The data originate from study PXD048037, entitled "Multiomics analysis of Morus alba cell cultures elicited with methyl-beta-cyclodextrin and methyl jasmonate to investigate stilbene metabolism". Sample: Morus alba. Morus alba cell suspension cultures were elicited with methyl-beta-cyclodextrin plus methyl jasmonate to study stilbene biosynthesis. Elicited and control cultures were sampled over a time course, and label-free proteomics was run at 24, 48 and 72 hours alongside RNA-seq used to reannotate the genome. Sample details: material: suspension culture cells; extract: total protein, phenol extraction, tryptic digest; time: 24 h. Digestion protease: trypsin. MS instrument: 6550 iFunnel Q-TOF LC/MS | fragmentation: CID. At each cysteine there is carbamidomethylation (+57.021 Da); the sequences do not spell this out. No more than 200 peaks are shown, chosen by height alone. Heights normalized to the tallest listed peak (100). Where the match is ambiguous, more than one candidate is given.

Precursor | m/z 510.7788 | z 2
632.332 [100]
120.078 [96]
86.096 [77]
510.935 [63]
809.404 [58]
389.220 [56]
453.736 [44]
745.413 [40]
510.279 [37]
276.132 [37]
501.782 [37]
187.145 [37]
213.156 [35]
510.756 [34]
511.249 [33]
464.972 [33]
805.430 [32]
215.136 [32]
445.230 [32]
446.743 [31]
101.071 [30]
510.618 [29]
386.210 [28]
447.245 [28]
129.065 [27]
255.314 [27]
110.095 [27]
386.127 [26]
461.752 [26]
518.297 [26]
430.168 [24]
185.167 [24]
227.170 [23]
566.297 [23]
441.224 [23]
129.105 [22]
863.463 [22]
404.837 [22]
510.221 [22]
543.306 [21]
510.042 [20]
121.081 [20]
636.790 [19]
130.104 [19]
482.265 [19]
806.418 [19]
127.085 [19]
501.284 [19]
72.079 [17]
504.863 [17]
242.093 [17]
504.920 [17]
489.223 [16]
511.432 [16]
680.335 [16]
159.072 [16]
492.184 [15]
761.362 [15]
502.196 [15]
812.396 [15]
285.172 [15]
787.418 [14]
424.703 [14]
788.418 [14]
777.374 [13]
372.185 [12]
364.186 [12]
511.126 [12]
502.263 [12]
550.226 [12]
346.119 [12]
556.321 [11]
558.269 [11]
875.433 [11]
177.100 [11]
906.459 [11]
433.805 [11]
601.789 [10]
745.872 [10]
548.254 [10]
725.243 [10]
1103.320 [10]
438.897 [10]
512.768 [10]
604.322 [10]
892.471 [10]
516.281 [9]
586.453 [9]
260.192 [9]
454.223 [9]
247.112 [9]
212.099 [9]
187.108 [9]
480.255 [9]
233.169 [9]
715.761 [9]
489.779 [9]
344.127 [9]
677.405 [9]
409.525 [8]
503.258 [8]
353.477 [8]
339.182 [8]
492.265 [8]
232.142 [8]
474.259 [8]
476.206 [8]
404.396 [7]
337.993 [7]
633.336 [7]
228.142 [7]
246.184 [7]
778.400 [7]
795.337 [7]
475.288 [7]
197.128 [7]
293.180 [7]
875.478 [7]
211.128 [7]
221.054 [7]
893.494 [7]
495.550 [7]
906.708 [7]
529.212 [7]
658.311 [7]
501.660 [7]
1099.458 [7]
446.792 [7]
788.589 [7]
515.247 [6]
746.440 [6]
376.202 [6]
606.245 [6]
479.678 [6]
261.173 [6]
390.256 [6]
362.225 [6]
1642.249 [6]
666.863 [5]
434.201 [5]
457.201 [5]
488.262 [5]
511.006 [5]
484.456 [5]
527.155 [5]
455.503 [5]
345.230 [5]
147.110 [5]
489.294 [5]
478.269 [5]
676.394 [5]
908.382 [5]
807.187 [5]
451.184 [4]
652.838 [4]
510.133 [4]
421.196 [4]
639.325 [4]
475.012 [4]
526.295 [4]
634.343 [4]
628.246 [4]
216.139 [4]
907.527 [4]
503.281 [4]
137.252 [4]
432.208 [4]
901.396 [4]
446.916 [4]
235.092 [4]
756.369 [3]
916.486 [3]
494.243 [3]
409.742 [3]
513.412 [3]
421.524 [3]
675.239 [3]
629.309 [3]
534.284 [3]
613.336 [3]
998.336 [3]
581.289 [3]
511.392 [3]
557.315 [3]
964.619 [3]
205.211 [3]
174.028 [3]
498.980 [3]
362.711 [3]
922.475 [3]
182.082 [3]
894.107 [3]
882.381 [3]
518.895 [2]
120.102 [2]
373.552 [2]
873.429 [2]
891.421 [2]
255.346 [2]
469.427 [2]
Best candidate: GAFLNGNSIK [secure, 98%]
Elemental formula: C45H73N13O14
Theoretical neutral mass: 1019.5400 Da
Intensity explained: 26%
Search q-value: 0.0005
Source protein: Inositol-1-monophosphatase (L484_004271, W9RJH3)
Position in protein: 228-237
Peaks accounted for: 147.110 (y1), 260.192 (y2), 518.297 (y5), 632.332 (y6), 745.413 (y7), 892.471 (y8), 446.743 (y8++), 482.265 (y9++), 129.065 (b2), 276.132 (b3), 389.220 (b4), 503.258 (b5), 761.362 (b8), 101.071 (a2), 501.782 (precursor-H2O++), 502.263 (precursor-NH3++), 372.185 (internal-GNSI), 86.096 (imm(L/I)), 120.078 (imm(F)), 121.081 (imm(F) iso1), 447.245 (y8++ iso1), 633.336 (y6 iso1), 634.343 (y6 iso2)